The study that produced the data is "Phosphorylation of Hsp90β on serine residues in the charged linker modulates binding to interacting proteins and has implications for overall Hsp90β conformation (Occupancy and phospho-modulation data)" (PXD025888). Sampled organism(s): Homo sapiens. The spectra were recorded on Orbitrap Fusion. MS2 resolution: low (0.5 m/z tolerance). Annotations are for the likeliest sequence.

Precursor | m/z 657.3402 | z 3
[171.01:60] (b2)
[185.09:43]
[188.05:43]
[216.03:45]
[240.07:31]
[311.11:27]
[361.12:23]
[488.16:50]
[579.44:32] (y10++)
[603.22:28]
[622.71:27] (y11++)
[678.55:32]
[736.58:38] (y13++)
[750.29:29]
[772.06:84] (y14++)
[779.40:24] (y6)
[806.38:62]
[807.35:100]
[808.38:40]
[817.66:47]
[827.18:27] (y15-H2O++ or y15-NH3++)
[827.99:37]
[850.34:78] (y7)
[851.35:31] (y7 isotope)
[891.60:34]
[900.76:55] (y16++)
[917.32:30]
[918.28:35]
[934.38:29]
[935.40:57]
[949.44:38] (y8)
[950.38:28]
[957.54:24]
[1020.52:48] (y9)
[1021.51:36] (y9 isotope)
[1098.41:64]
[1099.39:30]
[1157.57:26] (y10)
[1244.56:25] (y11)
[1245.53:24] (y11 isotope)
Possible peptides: {"GIEQAVQSHAVAEEEAR[Label:13C(6)15N(4)]K[Label:13C(6)15N(2)]": "almost certain, 99%"}
Mass error: +0.2 ppm; Explained intensity: 40%; Measured neutral mass: 1968.999 Da